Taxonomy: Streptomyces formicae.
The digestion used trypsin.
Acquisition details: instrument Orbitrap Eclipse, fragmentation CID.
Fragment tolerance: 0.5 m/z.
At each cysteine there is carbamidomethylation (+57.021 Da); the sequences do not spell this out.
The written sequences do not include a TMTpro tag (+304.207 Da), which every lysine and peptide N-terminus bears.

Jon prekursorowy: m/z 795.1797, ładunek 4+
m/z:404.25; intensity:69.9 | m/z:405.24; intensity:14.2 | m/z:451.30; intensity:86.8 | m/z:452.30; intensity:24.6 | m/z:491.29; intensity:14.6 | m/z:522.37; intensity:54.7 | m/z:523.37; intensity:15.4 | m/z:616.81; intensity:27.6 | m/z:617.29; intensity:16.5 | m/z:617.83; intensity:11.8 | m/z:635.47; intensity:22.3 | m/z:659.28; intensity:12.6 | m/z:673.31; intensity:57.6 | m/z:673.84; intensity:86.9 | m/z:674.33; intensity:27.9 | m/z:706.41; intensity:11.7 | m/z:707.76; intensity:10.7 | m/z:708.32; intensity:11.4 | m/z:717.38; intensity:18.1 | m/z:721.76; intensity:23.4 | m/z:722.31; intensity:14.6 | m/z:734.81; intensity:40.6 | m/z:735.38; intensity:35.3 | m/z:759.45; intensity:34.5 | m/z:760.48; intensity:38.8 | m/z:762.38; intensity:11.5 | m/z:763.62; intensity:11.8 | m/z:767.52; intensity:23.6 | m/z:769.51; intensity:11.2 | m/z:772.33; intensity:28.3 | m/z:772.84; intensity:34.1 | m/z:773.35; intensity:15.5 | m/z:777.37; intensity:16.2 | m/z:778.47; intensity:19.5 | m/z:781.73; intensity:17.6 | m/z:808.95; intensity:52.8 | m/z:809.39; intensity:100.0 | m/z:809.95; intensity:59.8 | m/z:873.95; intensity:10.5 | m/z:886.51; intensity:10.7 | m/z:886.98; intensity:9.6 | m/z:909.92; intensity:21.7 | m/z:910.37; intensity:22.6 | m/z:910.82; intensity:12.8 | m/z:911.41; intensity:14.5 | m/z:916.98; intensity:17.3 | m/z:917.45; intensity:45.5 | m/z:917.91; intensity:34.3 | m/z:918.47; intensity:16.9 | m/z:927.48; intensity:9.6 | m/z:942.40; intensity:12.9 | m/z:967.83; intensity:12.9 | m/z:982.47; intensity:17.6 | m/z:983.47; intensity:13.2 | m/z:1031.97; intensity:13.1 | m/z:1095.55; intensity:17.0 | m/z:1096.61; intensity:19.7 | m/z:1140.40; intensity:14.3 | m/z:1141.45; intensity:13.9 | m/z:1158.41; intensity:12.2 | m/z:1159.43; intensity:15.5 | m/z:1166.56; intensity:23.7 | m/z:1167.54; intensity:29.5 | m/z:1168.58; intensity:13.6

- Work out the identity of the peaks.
  451.30: y1, 522.37: y2, 635.47: y3, 706.41: y4, 760.48: y11^2, 809.39: y12^2, 873.95: y13^2, 917.45: y14^2, 404.25: b1, 491.29: b2, 759.45: b5, 405.24: b1 M+1, 452.30: y1 M+1, 523.37: y2 M+1

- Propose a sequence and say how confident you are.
  VSPGNPFNDISEPDPEPVYIALAK, confident

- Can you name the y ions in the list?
  y1, y2, y3, y4, y11, y12, y13 and y14.

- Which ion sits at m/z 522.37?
  It is y2 at m/z 522.37: the last 2 residues (AK), charge 1+.

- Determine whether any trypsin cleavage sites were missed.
  The peptide contains none.